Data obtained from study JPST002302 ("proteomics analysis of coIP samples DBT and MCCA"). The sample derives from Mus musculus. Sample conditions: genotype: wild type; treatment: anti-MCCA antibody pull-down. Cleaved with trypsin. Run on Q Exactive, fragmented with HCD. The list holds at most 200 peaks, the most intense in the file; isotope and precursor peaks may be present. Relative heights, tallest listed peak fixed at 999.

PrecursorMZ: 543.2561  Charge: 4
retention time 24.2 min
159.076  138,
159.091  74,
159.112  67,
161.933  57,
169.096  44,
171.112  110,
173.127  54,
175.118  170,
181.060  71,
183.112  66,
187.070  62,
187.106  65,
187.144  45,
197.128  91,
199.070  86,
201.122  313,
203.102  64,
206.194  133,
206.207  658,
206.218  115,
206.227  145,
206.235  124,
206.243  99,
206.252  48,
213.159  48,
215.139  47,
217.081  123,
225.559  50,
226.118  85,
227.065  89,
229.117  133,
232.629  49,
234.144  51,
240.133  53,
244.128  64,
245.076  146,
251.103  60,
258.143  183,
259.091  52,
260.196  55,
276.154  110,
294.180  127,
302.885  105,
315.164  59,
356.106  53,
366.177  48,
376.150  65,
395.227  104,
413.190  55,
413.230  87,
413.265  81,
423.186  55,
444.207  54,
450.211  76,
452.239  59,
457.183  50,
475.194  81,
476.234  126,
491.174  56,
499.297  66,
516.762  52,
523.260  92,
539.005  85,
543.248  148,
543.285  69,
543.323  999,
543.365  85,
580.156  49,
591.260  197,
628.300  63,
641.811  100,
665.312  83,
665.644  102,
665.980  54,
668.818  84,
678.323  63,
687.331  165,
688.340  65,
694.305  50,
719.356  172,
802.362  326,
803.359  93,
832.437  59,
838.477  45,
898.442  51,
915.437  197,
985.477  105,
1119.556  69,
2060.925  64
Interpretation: GTEDELDKYSEALKDAQ[Deamidated]EK (confidence 0.98)
Modifications: deamidation on Q17
Theoretical neutral mass: 2168.9961 Da
Precursor error: -0.4 ppm
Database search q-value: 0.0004
Stretches of unproven order: G1-T2, D4-K8, E18-K19
Assignments: 591.260 y5; 258.143 y2-H2O; 719.356 y6; 159.076 b2; 476.234 y4; 276.154 y2; 641.811 y11^2; 1119.556 y10; 203.102 y3^2; 628.300 y16^3; 452.239 y8^2; 832.437 y7; 516.762 y9^2